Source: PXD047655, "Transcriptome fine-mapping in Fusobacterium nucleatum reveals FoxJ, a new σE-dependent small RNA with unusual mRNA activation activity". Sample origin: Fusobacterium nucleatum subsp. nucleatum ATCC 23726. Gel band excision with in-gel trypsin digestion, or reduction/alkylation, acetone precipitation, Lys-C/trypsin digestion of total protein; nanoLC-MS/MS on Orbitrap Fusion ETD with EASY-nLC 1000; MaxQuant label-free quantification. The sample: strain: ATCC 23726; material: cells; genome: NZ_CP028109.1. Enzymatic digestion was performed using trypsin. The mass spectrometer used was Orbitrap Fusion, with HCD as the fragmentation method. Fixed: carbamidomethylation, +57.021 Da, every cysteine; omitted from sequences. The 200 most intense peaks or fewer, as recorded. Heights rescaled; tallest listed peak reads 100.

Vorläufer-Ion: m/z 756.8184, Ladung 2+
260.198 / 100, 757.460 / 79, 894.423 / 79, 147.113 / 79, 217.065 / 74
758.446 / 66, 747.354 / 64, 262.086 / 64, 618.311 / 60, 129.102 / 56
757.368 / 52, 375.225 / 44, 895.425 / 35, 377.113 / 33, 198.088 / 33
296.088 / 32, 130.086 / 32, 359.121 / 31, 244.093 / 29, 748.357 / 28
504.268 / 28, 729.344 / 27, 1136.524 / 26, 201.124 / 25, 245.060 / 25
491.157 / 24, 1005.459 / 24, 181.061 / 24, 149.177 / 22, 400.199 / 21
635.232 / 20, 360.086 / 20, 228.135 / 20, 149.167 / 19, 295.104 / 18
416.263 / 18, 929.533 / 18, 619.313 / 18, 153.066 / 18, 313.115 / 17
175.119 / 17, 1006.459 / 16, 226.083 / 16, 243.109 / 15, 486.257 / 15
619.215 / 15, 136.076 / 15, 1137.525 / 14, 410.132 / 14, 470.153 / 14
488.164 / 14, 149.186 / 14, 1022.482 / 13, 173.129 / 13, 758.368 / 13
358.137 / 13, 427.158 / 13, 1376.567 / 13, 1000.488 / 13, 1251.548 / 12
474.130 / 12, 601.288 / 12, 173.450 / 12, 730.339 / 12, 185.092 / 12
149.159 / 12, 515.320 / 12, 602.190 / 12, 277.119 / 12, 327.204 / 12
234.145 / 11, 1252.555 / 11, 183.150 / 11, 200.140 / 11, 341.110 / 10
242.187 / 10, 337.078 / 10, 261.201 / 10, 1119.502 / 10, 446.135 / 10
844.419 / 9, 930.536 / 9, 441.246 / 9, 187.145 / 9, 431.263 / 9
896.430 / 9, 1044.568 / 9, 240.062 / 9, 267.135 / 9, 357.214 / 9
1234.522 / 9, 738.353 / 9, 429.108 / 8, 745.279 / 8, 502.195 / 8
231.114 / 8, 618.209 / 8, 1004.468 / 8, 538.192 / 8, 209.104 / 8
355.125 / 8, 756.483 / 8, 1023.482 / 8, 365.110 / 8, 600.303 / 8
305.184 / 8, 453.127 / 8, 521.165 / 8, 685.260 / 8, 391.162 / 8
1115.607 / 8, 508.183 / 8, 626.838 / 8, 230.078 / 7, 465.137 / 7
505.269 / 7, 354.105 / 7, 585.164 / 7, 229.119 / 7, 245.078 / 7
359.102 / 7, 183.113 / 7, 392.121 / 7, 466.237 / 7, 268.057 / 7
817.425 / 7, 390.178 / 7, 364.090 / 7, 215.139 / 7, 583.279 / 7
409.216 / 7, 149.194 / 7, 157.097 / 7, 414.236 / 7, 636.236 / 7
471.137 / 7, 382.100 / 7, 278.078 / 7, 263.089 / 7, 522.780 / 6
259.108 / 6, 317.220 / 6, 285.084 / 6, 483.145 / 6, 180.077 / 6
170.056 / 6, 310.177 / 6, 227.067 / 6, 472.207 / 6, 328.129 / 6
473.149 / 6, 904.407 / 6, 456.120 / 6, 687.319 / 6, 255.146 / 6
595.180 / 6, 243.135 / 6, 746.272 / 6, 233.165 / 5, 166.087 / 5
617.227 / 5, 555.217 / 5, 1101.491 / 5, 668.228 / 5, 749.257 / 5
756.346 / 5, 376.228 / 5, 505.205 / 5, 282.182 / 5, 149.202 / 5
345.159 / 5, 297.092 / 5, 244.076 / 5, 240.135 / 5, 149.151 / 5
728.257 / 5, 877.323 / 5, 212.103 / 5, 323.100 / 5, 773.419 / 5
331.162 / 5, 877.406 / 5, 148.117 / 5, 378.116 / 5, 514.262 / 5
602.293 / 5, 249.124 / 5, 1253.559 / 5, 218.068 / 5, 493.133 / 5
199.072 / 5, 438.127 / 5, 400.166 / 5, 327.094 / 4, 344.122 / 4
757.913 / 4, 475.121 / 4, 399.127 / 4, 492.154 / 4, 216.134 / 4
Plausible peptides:
  M(ox)NDNQFENEDLK - almost certain
Modified residues: oxidation on M1; Molecular formula: C61H93N17O26S; Backbone bonds with an ion: 10 of 11; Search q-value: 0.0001; Protein match: ATP-dependent zinc metalloprotease FtsH (hflB, D5RDE4); Location: 1-12; Neutral mass: 1511.622 Da
Fragment matches:
- y1-H2O, 129.102
- y1-NH3, 130.086
- y1, 147.113
- y1 M+1, 148.117
- b2-CH4SO, 198.088
- internal DL-CO, 201.124
- internal EN-H2O, 226.083
- internal ED-H2O, 227.067
- internal DL, 229.119
- internal ND, 230.078
- y2-H2O, 242.187
- internal NQ, 243.109
- b2-H2O, 244.076
- internal EN, 244.093
- b2-NH3, 245.060
- internal ED, 245.078
- internal FE-CO, 249.124
- internal FE-H2O, 259.108
- y2, 260.198
- y2 M+1, 261.201
- b2, 262.086
- b2 M+1, 263.089
- internal FE, 277.119
- b3-CH4SO, 313.115
- internal NED-H2O, 341.110
- internal NDN, 344.122
- y3-H2O, 357.214
- internal DNQ, 358.137
- b3-H2O, 359.102
- internal NED, 359.121
- b3-NH3, 360.086
- y3, 375.225
- y3 M+1, 376.228
- b3, 377.113
- b3 M+1, 378.116
- internal NQF, 390.178
- internal FEN, 391.162
- b4-CH4SO, 427.158
- internal NEDL, 472.207
- b4-H2O, 473.149
- b4-NH3, 474.130
- y4-H2O, 486.257
- internal ENED, 488.164
- b4, 491.157
- y4, 504.268
- internal DNQF, 505.205
- y4 M+1, 505.269
- b5-CH4SO, 555.217
- y5-H2O, 600.303
- y5-NH3, 601.288
- b5-NH3, 602.190
- y5-NH3 M+1, 602.293
- y5, 618.311
- b5, 619.215
- y5 M+1, 619.313
- y6-H2O, 729.344
- y6, 747.354
- y6 M+1, 748.357
- b6-NH3, 749.257
- b7-H2O, 877.323
- y7, 894.423
- y7 M+1, 895.425
- y7 M+2, 896.430
- y8-H2O, 1004.468
- y8-NH3, 1005.459
- y8-NH3 M+1, 1006.459
- y8, 1022.482
- y8 M+1, 1023.482
- y9-NH3, 1119.502
- y9, 1136.524
- y9 M+1, 1137.525
- y10-NH3, 1234.522
- y10, 1251.548
- y10 M+1, 1252.555
- y10 M+2, 1253.559